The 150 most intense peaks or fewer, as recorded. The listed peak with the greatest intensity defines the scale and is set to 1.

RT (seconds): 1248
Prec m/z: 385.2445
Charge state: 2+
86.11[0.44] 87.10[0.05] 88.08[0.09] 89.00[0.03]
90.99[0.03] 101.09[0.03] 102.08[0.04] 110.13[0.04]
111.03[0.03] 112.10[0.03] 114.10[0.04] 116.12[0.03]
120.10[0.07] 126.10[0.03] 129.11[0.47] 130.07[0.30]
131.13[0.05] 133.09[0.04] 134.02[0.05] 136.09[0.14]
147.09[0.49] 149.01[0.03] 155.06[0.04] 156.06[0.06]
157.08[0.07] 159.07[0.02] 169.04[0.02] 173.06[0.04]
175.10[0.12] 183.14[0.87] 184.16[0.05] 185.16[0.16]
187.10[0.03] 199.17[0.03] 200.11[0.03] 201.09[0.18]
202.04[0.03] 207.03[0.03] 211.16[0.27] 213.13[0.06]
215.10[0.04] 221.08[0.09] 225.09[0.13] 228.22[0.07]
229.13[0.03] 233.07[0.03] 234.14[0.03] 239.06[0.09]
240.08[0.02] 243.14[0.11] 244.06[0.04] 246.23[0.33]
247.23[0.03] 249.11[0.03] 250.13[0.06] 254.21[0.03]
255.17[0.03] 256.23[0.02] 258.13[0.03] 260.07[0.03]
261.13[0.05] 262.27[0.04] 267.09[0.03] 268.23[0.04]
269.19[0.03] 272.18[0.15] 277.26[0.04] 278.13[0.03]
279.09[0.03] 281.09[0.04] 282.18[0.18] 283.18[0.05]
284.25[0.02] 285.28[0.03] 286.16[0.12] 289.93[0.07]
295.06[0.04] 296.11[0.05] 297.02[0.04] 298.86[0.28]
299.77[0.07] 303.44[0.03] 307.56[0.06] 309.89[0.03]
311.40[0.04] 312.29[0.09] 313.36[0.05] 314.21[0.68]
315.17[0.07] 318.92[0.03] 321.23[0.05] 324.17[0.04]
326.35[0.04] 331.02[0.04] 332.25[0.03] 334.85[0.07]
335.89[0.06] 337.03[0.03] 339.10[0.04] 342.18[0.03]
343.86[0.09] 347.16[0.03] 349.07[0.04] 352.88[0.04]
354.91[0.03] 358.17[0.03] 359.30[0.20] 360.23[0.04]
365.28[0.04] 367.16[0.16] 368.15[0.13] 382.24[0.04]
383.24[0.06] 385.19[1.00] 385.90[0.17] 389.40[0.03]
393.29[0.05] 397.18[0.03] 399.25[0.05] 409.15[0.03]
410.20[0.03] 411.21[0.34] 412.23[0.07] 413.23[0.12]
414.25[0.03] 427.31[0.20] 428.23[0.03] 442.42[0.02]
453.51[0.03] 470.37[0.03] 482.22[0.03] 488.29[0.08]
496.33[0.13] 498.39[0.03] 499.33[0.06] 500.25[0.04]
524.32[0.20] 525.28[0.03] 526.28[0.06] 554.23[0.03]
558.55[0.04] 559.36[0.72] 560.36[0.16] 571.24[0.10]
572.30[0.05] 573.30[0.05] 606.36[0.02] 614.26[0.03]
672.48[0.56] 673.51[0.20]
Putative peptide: PLAELVK - 99%
PTMs: none
Error: -0.1 ppm
Backbone bonds with an ion: 6 of 6
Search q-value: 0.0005
Neutral mass: 768.474 Da
Termini: one end was not made by the enzyme
Residues whose order the peaks leave open: none
Explained peaks:
m/z 183.14: a2
m/z 559.36: y5
m/z 672.48: y6
m/z 147.09: y1
m/z 129.11: y1-H2O
m/z 86.11: immonium L/I
m/z 411.21: b4
m/z 246.23: y2
m/z 211.16: b2
m/z 359.30: y3
m/z 673.51: y6 isotope
m/z 524.32: b5
m/z 282.18: b3
m/z 560.36: y5 isotope
m/z 496.33: a5
m/z 488.29: y4
m/z 412.23: b4 isotope
m/z 360.23: y3 isotope
m/z 525.28: b5 isotope
m/z 254.21: a3

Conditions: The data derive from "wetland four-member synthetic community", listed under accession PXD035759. Experimental condition: organism: Ruminiclostridium cellulolyticum + Desulfovibrio vulgaris + Methanospirillum hungatei + Methanosaeta concilii; strain: H10 + Hildenborough + JF-1 + GP6; material: cells (quad-culture cell pellet); medium: modified VM medium with 10 g/L cellulose. Peptides were produced with trypsin as the protease. The spectra come from LTQ Orbitrap Elite, and fragmentation was by HCD. Low-resolution MS/MS; allow 0.5 m/z on fragment masses.